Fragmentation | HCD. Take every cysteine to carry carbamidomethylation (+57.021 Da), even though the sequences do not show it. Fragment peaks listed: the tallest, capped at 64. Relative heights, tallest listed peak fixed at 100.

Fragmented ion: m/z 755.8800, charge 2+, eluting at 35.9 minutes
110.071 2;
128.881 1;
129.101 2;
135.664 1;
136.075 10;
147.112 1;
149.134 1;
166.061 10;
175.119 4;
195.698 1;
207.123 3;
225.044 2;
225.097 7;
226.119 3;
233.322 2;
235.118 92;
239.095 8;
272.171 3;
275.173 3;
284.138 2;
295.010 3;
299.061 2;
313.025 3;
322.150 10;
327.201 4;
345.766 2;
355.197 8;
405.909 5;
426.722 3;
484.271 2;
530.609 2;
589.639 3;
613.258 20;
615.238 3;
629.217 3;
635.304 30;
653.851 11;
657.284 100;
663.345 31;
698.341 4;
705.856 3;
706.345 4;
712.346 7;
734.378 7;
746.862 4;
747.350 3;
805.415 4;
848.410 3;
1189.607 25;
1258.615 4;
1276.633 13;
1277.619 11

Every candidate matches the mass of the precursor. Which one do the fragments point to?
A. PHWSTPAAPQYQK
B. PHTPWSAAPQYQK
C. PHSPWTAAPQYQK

PHSPWTAAPQYQK, listed as C.

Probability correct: 0.90
Peaks accounted for: 235.118 -> b2 | 663.345 -> y5 | 1189.607 -> y10 | 1276.633 -> y11 | 136.075 -> Imm-Y | 322.150 -> b3 | 734.378 -> y6 | 225.097 -> HS internal | 1258.615 -> y11-H2O | 805.415 -> y7 | 746.862 -> parent-H2O²⁺ | 698.341 -> y12-H2O²⁺ | 848.410 -> b8 | 207.123 -> a2 | 226.119 -> PQ internal | 275.173 -> y2 | 747.350 -> parent-NH3²⁺ | 110.071 -> Imm-H | 284.138 -> PW internal | 129.101 -> y1-H2O | 147.112 -> y1